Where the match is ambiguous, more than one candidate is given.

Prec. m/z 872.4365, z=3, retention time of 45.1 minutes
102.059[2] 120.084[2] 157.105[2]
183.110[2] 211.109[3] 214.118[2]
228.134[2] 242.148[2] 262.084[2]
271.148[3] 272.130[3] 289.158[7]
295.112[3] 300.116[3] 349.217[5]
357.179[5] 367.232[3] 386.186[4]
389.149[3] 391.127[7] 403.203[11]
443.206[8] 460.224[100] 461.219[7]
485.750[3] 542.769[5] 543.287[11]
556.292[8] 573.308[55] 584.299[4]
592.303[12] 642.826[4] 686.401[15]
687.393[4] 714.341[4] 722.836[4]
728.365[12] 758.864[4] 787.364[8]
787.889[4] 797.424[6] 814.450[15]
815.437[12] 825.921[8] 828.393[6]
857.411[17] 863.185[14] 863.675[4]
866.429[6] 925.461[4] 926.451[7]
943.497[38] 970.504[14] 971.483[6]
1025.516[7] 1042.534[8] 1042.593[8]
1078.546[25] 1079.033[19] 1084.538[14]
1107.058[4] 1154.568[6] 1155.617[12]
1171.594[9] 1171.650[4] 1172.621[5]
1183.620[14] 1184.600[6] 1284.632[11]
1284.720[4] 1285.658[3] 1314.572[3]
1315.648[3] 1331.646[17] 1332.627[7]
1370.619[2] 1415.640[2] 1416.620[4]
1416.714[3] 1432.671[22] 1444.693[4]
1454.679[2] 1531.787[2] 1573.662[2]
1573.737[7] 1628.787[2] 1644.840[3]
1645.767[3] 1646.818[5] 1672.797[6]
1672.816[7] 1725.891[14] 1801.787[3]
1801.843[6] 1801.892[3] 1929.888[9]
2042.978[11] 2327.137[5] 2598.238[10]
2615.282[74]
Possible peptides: {"GRDTLGQEINVTC[+57.0215]EVQ[+0.9840]QLLGNNR": 0.80, "GRDTLGQEINVTC[+57.0215]EVQQ[+0.9840]LLGNNR": 0.20}
Taxon: Arabidopsis thaliana
Observed mass: 2614.288 Da
Annotated peaks (top candidate): 214.118 is internal NV; 228.134 is internal IN; 242.148 is internal QL; 262.084 is internal TC[+57.0215]; 272.130 is y2-NH3; 289.158 is y2; 357.179 is internal VQ[+0.9840]Q; 386.186 is y3-NH3; 389.149 is internal C[+57.0215]EV; 391.127 is internal TC[+57.0215]E; 403.203 is y3; 443.206 is y4-NH3; 460.224 is y4; 485.750 is b9++; 542.769 is b10++; 543.287 is b5; 556.292 is y5-NH3; 573.308 is y5; 592.303 is b11++; 642.826 is b12++; 686.401 is y6; 714.341 is b13-NH3++; 722.836 is b13++; 728.365 is b7; 787.364 is b14++; 797.424 is y7-NH3; 814.450 is y7; 828.393 is b15-NH3++; 857.411 is b8; 866.429 is prec-H2O+++; 926.451 is y8-NH3; 943.497 is y8; 970.504 is b9; 1078.546 is b19++; 1084.538 is b10; 1107.058 is b20++; 1154.568 is y10-NH3; 1171.594 is y10; 1183.620 is b11; 1284.632 is b12; 1331.646 is y11; 1415.640 is y12-NH3; 1432.671 is y12; 1444.693 is b13; 1573.737 is b14; 1628.787 is y14-NH3; 1645.767 is y14; 1672.797 is b15; 1801.843 is b16; 1929.888 is b17; 2042.978 is b18; 2327.137 is b21; 2615.282 is prec

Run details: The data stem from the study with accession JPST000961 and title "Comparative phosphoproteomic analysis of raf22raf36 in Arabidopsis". Organism: Arabidopsis thaliana. The peptides result from digestion with trypsin. MS instrument: TripleTOF 5600.